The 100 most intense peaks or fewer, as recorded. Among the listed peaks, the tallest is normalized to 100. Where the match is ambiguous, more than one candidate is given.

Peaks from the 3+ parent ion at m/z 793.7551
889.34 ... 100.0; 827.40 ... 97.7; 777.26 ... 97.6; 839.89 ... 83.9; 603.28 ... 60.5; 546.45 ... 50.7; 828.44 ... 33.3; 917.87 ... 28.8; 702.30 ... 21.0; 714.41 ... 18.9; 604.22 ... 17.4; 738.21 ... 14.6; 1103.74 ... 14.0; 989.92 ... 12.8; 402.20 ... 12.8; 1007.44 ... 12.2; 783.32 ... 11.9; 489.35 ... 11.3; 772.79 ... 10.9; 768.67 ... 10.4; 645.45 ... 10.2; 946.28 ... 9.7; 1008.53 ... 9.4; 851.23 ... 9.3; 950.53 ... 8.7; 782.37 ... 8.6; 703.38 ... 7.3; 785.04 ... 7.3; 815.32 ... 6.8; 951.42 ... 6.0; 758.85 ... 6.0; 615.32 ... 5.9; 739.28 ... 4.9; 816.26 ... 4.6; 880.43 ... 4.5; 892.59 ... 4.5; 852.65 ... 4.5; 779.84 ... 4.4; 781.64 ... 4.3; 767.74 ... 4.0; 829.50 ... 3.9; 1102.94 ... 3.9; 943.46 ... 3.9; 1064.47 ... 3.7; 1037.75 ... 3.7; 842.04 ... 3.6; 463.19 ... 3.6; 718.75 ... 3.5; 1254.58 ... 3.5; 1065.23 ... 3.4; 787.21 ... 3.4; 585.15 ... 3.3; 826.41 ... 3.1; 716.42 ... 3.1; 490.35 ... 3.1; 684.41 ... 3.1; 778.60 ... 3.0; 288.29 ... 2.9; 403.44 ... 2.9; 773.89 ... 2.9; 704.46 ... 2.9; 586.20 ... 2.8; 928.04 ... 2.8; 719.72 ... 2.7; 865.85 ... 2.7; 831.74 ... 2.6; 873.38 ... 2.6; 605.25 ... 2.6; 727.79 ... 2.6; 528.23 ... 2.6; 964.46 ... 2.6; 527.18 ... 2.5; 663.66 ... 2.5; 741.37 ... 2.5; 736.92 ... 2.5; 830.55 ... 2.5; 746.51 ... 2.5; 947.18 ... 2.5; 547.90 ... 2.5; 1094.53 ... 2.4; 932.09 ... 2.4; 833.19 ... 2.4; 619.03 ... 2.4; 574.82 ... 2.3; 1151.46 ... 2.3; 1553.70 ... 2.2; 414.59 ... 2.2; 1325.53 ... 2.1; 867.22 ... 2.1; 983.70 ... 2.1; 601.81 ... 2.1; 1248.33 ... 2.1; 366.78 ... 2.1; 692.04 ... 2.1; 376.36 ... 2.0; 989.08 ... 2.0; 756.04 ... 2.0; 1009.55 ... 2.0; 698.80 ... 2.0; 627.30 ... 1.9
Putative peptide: [+229.1629]-NGDVVIPSDYFQIVGGSNLR
How sure: 99%
Lower-ranked matches: n/a
Mods: a TMT 6/10/11-plex tag on the N-terminus | Calculated monoisotopic mass: 2378.2433 Da | Bond coverage: 12 of 19 | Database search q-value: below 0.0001 | Protein: Netrin receptor DCC (Dcc, P70211) | Taxon: Mus musculus | Order not shown by the fragments: N1-V4, P7-Y10, L19-R20
Identified fragments: y2 at 288.29; y3 at 402.20; y4 at 489.35; y4 13C at 490.35; y5-18 at 528.23; y6 at 603.28; y6 13C at 604.22; b4 at 615.32; b10(2+) at 645.45; y7 at 702.30; y7 13C at 703.38; b5 at 714.41; y14(2+) at 777.26; b12(2+) at 783.32; y8 at 815.32; y8 13C at 816.26; b6 at 827.40; b6 13C at 828.44; b13(2+) at 839.89; b14(2+) at 889.34; b15(2+) at 917.87; y9 at 943.46; b16(2+) at 946.28; y18(2+) or b17(2+) at 989.92

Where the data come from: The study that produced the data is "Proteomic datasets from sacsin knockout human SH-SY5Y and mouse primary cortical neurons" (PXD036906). Sample source (organism): Mus musculus. Proteins were digested with trypsin. Which fragmentation method? CID. Expect fragment mass errors of up to 0.5 m/z.